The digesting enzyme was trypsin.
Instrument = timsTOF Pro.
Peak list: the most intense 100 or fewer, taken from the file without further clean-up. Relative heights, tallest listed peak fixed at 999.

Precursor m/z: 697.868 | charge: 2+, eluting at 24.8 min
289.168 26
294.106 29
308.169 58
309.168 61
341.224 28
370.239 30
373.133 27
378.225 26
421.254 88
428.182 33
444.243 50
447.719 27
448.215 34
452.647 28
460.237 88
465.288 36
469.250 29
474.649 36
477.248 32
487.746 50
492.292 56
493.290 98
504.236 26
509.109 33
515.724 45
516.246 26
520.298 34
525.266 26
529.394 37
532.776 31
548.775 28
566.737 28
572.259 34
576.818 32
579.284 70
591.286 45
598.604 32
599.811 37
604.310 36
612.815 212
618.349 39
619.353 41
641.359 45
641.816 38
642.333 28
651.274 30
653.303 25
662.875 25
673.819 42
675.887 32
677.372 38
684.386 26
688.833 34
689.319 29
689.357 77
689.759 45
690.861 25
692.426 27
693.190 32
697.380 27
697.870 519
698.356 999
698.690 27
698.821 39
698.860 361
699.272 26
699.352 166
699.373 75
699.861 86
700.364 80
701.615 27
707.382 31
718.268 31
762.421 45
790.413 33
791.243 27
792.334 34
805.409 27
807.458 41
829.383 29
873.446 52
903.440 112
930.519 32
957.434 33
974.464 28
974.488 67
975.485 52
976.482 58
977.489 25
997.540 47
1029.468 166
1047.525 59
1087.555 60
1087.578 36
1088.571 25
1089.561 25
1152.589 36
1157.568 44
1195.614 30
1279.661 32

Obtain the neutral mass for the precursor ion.
Using (m/z − 1.00728) × 2, the mass is 1393.721 Da.

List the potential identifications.
LGHLANTVQENAK - 0.99

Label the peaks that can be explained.
697.870 [precursor++], 612.815 [y11++], 903.440 [y8], 421.254 [b4], 689.357 [precursor-NH3++], 974.488 [y9], 308.169 [b3], 976.482 [y9 iso2], 492.292 [b5], 975.485 [y9 iso1], 487.746 [y9++], 604.310 [y11-NH3++], 1087.578 [y10], 572.259 [y5-NH3], 707.382 [b7], 977.489 [y9 iso3]

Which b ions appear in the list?
b3, b4, b5 and b7.

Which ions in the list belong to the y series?
y8, y9, y10 and y11.